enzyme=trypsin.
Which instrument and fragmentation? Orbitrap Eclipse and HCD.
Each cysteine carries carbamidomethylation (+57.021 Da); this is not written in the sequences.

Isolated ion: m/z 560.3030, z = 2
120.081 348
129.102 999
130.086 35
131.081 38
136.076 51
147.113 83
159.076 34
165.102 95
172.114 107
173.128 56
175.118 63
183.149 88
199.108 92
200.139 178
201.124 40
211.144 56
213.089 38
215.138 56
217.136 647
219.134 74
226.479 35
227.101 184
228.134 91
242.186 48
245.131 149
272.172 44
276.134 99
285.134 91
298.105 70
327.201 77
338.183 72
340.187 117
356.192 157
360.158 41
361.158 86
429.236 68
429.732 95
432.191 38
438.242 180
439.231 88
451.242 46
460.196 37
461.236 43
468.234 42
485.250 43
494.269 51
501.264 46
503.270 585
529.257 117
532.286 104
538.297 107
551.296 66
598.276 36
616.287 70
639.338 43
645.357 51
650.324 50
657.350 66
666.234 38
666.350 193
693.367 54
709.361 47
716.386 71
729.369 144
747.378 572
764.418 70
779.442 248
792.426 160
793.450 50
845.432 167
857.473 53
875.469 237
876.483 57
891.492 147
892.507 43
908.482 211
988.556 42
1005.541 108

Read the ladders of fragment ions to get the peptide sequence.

A precursor at m/z 560.3030 with charge 2+ means a neutral mass of 1118.591 Da.

The y series is read from the C-terminus and starts from water plus a proton (19.018):
y2 219.134: +200.116 = a gap, perhaps L/I + S, or T + V
y3 356.192: +137.058 = H
y4 503.270: +147.078 = F
y5 650.324: +147.054 = F
y6 747.378: +97.054 = P
y7 875.469: +128.091 = K
y8 988.556: +113.087 = L/I
Delta mass, final y ion to intact peptide (MH+): 131.04 = M

With a proton (1.007) as the starting point, the b ladder from the N-terminus reads:
b2 245.131: +244.124 = a gap, perhaps F + P, or L/I + M
b 764.418: +519.287 = a gap that this step does not resolve
End of the b ladder to MH+ - H2O: 337.17 = a gap that this step does not resolve

From these steps alone: MLKPFFH{200.116}. Any L could be I.

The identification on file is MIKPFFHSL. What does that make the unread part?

200.116: SL, 200.116 by calculation
Total: 1118.595 Da calculated, 1118.591 Da from the precursor.

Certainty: 99%
Matched peaks:
- 217.136: a(2)
- 503.270: y(4)
- 747.378: y(6)
- 120.081: imm(F)
- 875.469: y(7)
- 438.242: y(7)^2+
- 356.192: y(3)
- 245.131: b(2)
- 729.369: y(6)-H2O
- 529.257: internal PFFH
- 429.732: y(7)-NH3^2+
- 285.134: internal FH
- 219.134: y(2)
- 338.183: y(3)-H2O
- 616.287: internal PFFHS
- 764.418: b(6)
- 429.236: y(7)-H2O^2+
- 551.296: precursor-H2O^2+
- 857.473: y(7)-H2O
- 650.324: y(5)
- 242.186: internal IK
- 451.242: b(7)^2+
- 485.250: y(4)-H2O
- 988.556: y(8)
- 201.124: y(2)-H2O